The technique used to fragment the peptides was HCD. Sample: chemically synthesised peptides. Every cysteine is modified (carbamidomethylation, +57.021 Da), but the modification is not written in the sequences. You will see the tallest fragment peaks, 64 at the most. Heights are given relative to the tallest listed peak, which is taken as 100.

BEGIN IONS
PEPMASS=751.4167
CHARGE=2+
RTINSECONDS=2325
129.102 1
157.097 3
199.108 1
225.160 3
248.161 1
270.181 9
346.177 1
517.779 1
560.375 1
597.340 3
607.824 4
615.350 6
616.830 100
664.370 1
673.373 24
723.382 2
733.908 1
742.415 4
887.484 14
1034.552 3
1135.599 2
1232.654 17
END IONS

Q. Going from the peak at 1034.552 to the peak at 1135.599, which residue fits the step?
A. Delta = 101.047; match: threonine (T) (residue mass 101.048).

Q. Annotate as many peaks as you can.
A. y_2 = 248.161, y_5 = 560.375, y_8 = 887.484, y_9 = 1034.552, y_9²⁺ = 517.779, y_10 = 1135.599, y_11 = 1232.654, y_11²⁺ = 616.830, y_12²⁺ = 673.373, b_2 = 157.097, b_3 = 270.181, b_6 = 615.350, y_11-H2O²⁺ = 607.824, y_12-H2O²⁺ = 664.370, b_6-H2O = 597.340, a_2 = 129.102, prec-H2O²⁺ = 742.415, internal PT = 199.108, internal PTF = 346.177

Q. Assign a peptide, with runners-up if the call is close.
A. GVLPTFPDDAKLTK - 99%

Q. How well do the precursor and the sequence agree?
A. 0.0 ppm, based on a calculated m/z of 751.4167.

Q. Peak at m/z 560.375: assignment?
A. It is y_5 at m/z 560.375: the last 5 residues (AKLTK), charge 1+.